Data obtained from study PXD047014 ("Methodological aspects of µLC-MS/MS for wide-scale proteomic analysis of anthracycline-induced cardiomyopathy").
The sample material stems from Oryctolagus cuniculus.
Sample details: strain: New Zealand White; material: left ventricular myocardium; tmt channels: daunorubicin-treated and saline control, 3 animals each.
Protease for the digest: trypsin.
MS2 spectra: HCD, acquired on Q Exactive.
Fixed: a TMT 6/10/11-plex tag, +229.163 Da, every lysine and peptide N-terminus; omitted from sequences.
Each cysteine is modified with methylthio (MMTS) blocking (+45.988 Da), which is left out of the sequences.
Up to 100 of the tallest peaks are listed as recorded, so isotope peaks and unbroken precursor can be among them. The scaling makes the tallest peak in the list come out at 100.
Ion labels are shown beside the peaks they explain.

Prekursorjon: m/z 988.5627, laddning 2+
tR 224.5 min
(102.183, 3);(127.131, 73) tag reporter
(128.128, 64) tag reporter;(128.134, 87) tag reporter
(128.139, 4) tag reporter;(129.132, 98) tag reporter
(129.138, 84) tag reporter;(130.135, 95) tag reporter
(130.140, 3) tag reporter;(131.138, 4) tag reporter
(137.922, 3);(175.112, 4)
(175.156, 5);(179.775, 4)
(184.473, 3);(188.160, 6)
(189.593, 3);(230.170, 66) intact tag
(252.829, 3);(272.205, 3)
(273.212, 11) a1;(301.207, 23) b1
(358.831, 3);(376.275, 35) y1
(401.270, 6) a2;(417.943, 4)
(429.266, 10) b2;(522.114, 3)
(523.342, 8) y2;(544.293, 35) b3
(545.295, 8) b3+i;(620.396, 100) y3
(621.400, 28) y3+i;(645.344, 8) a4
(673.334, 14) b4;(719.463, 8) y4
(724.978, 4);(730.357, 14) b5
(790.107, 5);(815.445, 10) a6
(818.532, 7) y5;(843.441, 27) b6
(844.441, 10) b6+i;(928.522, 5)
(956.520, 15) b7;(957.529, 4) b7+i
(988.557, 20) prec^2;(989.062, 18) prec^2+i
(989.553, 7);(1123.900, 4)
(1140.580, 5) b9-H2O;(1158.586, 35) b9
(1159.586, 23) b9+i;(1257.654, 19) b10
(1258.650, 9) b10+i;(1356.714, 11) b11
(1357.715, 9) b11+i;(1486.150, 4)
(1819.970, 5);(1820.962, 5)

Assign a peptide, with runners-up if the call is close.
AQDEGLLSDVVPFK [0.99]

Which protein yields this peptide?
Trifunctional enzyme subunit beta, mitochondrial (LOC100347496, G1SCE7), residues 256 to 269.